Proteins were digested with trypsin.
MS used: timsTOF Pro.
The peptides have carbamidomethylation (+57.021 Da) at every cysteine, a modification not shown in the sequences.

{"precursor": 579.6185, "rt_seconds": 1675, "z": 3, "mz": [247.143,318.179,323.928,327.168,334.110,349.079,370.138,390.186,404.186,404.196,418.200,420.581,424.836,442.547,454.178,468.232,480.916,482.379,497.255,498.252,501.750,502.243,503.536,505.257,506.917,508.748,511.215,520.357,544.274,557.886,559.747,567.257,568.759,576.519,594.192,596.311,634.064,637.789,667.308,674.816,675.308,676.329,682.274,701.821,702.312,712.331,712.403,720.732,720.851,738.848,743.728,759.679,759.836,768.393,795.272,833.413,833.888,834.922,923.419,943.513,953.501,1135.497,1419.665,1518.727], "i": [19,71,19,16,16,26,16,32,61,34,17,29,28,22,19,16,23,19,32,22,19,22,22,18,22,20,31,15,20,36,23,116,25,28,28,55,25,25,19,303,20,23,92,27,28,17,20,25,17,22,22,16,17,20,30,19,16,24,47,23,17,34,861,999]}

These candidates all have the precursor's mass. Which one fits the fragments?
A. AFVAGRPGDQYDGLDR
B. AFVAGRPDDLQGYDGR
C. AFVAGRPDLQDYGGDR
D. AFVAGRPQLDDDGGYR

It is C, AFVAGRPDLQDYGGDR. The b and y ion matches total 6 for A, 8 for B, 10 for C and 8 for D.

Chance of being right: 0.99
What each peak is:
404.186	y4
567.257	y5 +Y
682.274	y6 +D
923.419	y8 +LQ
1135.497	y10 +PD
674.816	y12++ +GR
1419.665	y13 +A
1518.727	y14 +V
506.917	y14+++
833.413	y15++ +F
318.179	b3 +AFV
511.215	y9-NH3++
559.747	y10-NH3++
637.789	y11-NH3++
701.821	y13-NH3++
247.143	FV internal